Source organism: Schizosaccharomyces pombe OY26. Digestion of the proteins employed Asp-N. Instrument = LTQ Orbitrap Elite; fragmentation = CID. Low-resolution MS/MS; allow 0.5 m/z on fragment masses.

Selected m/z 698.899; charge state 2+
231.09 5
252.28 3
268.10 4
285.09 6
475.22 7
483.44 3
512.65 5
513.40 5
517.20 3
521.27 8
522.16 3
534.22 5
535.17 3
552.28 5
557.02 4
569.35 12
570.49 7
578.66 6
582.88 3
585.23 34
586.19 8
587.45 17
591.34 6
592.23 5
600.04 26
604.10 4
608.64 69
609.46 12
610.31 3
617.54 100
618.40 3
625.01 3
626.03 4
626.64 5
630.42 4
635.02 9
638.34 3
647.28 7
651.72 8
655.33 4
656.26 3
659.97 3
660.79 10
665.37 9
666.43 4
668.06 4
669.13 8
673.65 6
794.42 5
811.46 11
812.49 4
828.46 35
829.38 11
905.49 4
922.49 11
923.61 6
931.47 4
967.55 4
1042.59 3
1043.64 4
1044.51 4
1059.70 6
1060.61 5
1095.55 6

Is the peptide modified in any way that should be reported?
No, none.

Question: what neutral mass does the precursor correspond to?
1395.783 Da, i.e. (m/z − 1.00728) × 2.

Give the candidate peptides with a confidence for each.
1) NGIKRPQKHRY (99%)

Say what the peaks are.
  608.64 b10++
  828.46 y6
  585.23 y4-H2O
  569.35 b5
  829.38 y6 isotope
  922.49 b8
  811.46 y6-NH3
  586.19 y4-H2O isotope
  475.22 y3
  285.09 b3
  1095.55 y8-NH3
  1059.70 b9
  923.61 b8 isotope
  552.28 b5-NH3
  794.42 b7
  268.10 b3-NH3
  812.49 y6-NH3 isotope
  967.55 y7-NH3
  905.49 b8-NH3
  638.34 a6
  1042.59 b9-NH3